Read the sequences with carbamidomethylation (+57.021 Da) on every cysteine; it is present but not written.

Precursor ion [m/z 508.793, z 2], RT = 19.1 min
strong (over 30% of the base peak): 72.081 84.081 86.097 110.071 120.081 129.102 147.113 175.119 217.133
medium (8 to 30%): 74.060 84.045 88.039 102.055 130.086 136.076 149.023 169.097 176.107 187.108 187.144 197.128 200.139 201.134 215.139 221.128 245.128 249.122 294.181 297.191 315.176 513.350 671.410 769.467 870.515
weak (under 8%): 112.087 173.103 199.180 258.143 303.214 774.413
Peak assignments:
* 147.113 = y1 +K
* 671.410 = y6
* 245.128 = b2 +PF
* 129.102 = y1-H2O
* 130.086 = y1-NH3
* 258.143 = y2-H2O
* 217.133 = a2
* 297.191 = PAK internal
* 72.081 = Imm-V
* 74.060 = Imm-T
* 84.045 = Imm-E-H2O
* 84.081 = Imm-K-NH3
* 102.055 = Imm-E
* 120.081 = Imm-F
Suggested sequence: PFTPAKVEK
Confidence in the match: strong
Molecular formula: C48H77N11O13
Matched intensity: 47%
Bond coverage: 3 of 8
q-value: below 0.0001
Source protein: Crp-related (G4V7B6)
Taxon: Schistosoma mansoni
Measured neutral mass: 1015.571 Da
Residues whose order the peaks leave open: P1-F2, P4-E8

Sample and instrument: Source species: Schistosoma mansoni. Proteins were cut into peptides with trypsin.